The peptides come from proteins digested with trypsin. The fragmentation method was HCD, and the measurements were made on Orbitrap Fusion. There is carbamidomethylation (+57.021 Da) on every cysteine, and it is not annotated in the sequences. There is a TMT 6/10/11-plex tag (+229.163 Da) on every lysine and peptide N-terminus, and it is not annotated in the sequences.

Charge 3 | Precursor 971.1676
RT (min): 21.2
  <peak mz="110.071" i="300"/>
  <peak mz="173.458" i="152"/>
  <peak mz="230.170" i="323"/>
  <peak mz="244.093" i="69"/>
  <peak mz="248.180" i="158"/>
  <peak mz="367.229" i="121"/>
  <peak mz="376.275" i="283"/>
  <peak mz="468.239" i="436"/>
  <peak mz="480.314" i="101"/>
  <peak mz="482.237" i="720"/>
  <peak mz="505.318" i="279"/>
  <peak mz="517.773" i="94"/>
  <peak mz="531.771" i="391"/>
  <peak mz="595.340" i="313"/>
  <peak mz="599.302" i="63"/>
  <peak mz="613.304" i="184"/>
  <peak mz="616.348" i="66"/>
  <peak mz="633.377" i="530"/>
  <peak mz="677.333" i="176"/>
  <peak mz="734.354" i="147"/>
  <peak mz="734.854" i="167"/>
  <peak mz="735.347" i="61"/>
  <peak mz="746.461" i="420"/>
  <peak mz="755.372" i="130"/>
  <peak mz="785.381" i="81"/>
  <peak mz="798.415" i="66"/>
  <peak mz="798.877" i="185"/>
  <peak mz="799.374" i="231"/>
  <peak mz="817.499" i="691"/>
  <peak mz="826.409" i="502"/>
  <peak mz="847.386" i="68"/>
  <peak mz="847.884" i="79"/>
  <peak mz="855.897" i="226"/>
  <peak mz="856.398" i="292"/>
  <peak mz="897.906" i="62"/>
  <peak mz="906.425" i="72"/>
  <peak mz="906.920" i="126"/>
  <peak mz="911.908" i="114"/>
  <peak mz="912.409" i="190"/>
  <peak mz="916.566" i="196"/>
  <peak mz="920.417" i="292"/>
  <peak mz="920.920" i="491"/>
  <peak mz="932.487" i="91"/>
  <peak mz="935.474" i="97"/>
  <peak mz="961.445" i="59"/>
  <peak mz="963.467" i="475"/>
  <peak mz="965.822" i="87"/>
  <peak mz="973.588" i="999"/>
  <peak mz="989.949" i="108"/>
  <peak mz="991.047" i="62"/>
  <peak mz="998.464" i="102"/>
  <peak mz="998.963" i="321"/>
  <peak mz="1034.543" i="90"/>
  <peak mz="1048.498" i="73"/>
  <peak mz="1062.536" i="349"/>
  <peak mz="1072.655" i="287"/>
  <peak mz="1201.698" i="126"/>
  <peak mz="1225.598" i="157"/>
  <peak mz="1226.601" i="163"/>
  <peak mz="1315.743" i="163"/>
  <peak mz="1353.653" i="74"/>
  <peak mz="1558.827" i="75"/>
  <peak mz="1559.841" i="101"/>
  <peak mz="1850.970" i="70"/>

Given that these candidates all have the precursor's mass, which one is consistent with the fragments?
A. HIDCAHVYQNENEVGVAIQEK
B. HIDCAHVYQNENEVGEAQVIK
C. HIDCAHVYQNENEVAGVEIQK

A, namely HIDCAHVYQNENEVGVAIQEK. Matched b and y ions: 29 for A, 25 for B and 24 for C.

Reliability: 0.99
Ions assigned:
imm(H): 110.071
intact tag: 230.170
NE internal: 244.093
b1: 367.229
y1: 376.275
b2: 480.314
b6++: 482.237
y2: 505.318
b7++: 531.771
b3: 595.340
b8++: 613.304
y3-NH3: 616.348
y3: 633.377
b9++: 677.333
b10++: 734.354
b10++ isotope: 734.854
y4: 746.461
b4: 755.372
a5: 798.415
b11++: 798.877
b11++ isotope: 799.374
y5: 817.499
b5: 826.409
b12-NH3++: 847.386
b12-NH3++ isotope: 847.884
b12++: 855.897
b12++ isotope: 856.398
b13-NH3++: 911.908
b13-NH3++ isotope: 912.409
y6: 916.566
b13++: 920.417
b13++ isotope: 920.920
a6: 935.474
b14-NH3++: 961.445
b6: 963.467
y7: 973.588
b15-NH3++: 989.949
b15++: 998.464
y16-H2O++: 1034.543
b7: 1062.536
y8: 1072.655
y9: 1201.698
b8: 1225.598
b8 isotope: 1226.601
y10: 1315.743
b9: 1353.653
y12: 1558.827
y12 isotope: 1559.841